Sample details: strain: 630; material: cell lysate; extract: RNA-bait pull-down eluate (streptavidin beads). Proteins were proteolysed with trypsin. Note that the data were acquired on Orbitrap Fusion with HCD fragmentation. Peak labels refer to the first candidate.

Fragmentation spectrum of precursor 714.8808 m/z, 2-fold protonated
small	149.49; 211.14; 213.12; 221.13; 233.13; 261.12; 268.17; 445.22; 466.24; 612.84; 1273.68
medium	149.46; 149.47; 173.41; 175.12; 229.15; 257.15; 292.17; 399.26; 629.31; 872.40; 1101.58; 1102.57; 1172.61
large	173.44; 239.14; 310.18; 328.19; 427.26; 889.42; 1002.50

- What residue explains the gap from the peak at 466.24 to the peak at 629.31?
  Peak-to-peak difference 163.07; matches tyrosine (Y), residue mass 163.06.

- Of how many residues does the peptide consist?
  Length: 12 residues.

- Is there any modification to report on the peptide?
  Yes. Mods: acetylation on the N-terminus.

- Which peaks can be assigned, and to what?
  m/z 889.42: y7
m/z 310.18: b3-H2O
m/z 1002.50: y8
m/z 328.19: b3
m/z 239.14: b2-H2O
m/z 427.26: b4
m/z 1172.61: y10
m/z 257.15: b2
m/z 1101.58: y9
m/z 872.40: y7-NH3
m/z 629.31: y5
m/z 175.12: y1
m/z 229.15: a2
m/z 399.26: a4
m/z 261.12: int PY
m/z 1273.68: y11
m/z 445.22: y7++
m/z 466.24: y4
m/z 233.13: int PY-CO
m/z 211.14: int IP

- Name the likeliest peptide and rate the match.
  (+42.01)-ITAVIPYYGYAR
Reliability: highly likely, 85%
Next best: another sequence or form (less likely, 15%)

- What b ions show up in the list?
  b2, b3 and b4.

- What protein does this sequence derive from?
  Ribose-phosphate pyrophosphokinase (prs, Q181B3), residues 89 to 100.

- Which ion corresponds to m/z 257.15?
  The peak at m/z 257.15 is assigned to b2, which represents the first 2 residues (IT), charge 1+.

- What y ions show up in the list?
  y1, y4, y5, y7, y8, y9, y10 and y11.